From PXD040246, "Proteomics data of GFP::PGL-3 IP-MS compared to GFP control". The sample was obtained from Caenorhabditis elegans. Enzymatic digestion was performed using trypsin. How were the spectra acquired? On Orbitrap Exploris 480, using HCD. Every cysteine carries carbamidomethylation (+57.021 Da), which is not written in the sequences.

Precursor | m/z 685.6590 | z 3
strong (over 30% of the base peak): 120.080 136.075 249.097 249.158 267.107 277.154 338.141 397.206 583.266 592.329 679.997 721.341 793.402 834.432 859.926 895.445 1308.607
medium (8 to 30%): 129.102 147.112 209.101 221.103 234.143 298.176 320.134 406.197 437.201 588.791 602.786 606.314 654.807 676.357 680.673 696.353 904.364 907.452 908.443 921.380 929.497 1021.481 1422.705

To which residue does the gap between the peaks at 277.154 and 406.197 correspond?
Between the peaks lies a gap of 129.043, matching glutamate (E), for which the residue mass is 129.043.

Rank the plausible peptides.
  YLEENSANLNNPLGEYSK (confidence 0.99)

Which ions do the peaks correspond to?
y1-18 = 129.10; Imm-Y = 136.08; y1 = 147.11; y2 = 234.14; a2 = 249.16; b2 = 277.15; y3 = 397.21; b3 = 406.20; y5 = 583.27; parent-17(3+) = 680.00; y6 = 696.35; y7 = 793.40; b8-17 = 904.36; y8 = 907.45; b8 = 921.38; y9 = 1021.48

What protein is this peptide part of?
Stress-activated map kinase-interacting protein 1 homolog (sinh-1, Q9NA80), residues 135 to 152.

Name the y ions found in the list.
y1, y2, y3, y5, y6, y7, y8 and y9.

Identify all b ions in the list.
b2, b3 and b8.